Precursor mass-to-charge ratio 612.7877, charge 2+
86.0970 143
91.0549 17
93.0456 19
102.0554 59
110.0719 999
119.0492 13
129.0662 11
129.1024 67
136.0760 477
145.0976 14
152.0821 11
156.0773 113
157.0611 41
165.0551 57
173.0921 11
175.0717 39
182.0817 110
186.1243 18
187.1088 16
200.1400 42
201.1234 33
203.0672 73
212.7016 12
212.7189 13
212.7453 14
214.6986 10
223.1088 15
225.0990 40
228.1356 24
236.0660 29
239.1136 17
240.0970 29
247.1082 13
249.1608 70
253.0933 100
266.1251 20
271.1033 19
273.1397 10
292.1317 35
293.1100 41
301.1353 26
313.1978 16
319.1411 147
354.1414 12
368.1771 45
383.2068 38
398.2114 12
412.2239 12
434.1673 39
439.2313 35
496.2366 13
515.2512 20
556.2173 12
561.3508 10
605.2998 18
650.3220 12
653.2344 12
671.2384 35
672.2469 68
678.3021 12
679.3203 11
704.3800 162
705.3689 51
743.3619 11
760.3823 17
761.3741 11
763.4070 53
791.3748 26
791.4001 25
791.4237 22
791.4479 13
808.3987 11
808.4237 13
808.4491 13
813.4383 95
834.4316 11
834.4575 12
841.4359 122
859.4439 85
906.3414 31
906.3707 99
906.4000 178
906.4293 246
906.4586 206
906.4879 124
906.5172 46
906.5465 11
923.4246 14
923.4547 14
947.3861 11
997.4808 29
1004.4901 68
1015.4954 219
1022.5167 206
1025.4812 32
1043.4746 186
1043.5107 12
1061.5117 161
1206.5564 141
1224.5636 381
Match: SDVGRYIDHY
Estimated probability: 0.98
Modifications: none
Molecular formula: C54H77N15O18
Calculated monoisotopic mass: 1223.5571 Da
Share of listed intensity explained: 57%
Backbone bonds with an ion: 6 of 9
From protein: F-box only protein 3 (FBXO3, Q9UK99)
Protein's organism: Homo sapiens
Stretches of unproven order: S1-D2, G4-R5, Y6-I7
Identified fragments:
ion	m/z
y_1	182.0817
y_2	319.1411
y_3	434.1673
y_7	923.4246
y_8	1022.5167
b_2	203.0672
b_5	515.2512
b_7	791.4001
b_8	906.4293
b_9	1043.4746
y_7-NH3	906.4000
y_8-H2O	1004.4901
b_9-H2O	1025.4812
a_2	175.0717
a_7	763.4070
a_9	1015.4954
parent	1224.5636
int(DH-CO)	225.0990
int(DH)	253.0933
int(VGR)	313.1978
Imm-L/I	86.0970
Imm-H	110.0719
Imm-Y	136.0760

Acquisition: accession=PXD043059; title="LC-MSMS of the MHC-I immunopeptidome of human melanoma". Sample from Homo sapiens. Sample details: extract: MHC class I immunoprecipitated peptides. No digest: the peptides were measured without adding a protease. Note that the instrument was orbitrap.